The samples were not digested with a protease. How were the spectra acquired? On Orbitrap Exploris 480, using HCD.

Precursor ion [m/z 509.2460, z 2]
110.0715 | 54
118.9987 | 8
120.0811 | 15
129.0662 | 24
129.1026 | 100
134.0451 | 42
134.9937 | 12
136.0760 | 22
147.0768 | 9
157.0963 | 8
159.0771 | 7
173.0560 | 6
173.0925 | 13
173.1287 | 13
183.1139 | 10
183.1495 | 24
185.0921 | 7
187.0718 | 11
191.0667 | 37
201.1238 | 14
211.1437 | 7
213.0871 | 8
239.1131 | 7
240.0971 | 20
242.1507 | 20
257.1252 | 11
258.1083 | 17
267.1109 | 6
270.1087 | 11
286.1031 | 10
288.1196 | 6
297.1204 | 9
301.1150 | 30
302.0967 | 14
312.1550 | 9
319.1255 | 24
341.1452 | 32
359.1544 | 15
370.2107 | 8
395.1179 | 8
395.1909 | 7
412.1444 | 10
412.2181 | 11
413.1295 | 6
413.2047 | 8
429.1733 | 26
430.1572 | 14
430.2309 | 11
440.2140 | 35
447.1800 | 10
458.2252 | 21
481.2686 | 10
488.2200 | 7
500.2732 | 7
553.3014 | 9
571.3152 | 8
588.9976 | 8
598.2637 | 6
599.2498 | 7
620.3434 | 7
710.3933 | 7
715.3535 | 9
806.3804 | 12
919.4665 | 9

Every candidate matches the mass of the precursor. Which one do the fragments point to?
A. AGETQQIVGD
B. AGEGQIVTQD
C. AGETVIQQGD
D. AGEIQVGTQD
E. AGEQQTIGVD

The answer is C.

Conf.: almost certain, 99%
Peak annotations:
y1: 134.0451
y2: 191.0667
y3: 319.1255
y4: 447.1800
b2: 129.0662
b3: 258.1083
b4: 359.1544
b5: 458.2252
b6: 571.3152
y2-H2O: 173.0560
y3-H2O: 301.1150
y3-NH3: 302.0967
y4-H2O: 429.1733
y4-NH3: 430.1572
b3-H2O: 240.0971
b4-H2O: 341.1452
b5-H2O: 440.2140
b6-H2O: 553.3014
a5: 430.2309
internal-GET-H2O: 270.1087
internal-GET: 288.1196
internal-IQQ: 370.2107